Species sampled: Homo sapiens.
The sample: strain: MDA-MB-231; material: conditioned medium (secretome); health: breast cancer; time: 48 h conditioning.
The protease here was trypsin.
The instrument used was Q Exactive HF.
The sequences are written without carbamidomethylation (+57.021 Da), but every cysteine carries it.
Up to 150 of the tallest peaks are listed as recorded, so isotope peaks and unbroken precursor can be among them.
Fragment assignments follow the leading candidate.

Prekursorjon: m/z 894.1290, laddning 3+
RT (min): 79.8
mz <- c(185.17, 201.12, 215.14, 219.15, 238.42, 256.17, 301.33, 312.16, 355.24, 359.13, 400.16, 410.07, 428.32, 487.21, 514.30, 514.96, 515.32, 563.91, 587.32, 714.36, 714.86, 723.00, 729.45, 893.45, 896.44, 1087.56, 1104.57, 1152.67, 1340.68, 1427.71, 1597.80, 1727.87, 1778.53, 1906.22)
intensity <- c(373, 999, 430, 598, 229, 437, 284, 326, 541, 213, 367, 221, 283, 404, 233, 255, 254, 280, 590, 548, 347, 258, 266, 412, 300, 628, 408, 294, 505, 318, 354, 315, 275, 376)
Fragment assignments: y(4) (514.30); y(12) (1427.71); y(12)++ (714.36); y(14) (1597.80); b(2) (256.17); b(3) (355.24); b(12) (1340.68); LDEE internal (487.21); y(12)++ iso1 (714.86)
Suggested sequence: [Carbamyl]-LVVLDEELEGISPDELKDELPER (35%); other (65%)
Measured neutral mass: 2679.365 Da